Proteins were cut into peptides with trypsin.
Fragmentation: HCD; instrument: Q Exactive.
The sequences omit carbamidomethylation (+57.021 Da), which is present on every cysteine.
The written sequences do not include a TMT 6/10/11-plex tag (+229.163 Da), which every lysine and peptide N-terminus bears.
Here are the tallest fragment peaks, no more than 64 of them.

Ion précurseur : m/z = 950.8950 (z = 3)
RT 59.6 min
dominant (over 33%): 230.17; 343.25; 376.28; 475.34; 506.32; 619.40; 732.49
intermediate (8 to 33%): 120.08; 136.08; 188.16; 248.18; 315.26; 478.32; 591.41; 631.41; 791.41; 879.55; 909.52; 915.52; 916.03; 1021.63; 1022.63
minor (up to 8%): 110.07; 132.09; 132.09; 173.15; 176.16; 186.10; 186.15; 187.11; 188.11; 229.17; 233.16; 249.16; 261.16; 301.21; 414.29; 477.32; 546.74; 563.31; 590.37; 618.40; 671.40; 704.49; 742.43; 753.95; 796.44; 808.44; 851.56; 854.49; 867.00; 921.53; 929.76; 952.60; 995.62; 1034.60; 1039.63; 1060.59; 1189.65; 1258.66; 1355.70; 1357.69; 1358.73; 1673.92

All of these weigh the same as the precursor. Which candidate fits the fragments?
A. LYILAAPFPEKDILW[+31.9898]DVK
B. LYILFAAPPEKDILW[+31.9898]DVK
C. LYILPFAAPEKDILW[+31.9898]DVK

B.

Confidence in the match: highly likely, 90%
Fragment annotation: {"376.28": "y1", "475.34": "y2", "590.37": "y3", "808.44": "y4", "921.53": "y5", "1034.60": "y6", "753.95": "y8^2", "867.00": "y10^2", "915.52": "y11^2", "343.25": "b1", "506.32": "b2", "619.40": "b3", "732.49": "b4", "879.55": "b5", "1021.63": "b7", "791.41": "y4-17", "315.26": "a1", "478.32": "a2", "591.41": "a3", "704.49": "a4", "851.56": "a5", "233.16": "internal-LF-28", "261.16": "internal-LF", "796.44": "internal-PPEKD", "909.52": "internal-PPEKDI", "120.08": "imm F", "136.08": "imm Y", "230.17": "cleaved tag", "916.03": "y11^2 isotope", "1022.63": "b7 isotope"}